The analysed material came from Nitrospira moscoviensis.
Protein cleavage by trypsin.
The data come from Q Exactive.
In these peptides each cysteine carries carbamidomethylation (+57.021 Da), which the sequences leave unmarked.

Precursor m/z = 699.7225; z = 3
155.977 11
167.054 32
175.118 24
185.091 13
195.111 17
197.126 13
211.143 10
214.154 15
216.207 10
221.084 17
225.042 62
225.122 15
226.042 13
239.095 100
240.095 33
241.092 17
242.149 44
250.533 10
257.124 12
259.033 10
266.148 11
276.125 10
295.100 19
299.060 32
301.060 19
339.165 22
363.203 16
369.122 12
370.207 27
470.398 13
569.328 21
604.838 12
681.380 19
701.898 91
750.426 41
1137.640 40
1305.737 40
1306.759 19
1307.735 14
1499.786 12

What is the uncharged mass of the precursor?
A neutral mass of 2096.146 Da follows from (m/z − 1.00728) × 3.

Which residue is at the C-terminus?
R, that is, arginine.

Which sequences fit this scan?
LQQIDPPPAPFLVQQLHR
How sure: almost certain

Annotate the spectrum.
175.12 y1, 195.11 internal PP, 214.15 a2, 225.12 b2-NH3, 242.15 b2, 257.12 internal QQ, 266.15 internal PPA, 363.20 internal PPPA, 370.21 b3, 569.33 y9++, 681.38 y5, 701.90 y12++, 750.43 y13++, 1137.64 y9, 1305.74 y11

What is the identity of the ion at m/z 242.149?
Identity of m/z 242.149: b2 - the first 2 residues (LQ), charge 1+.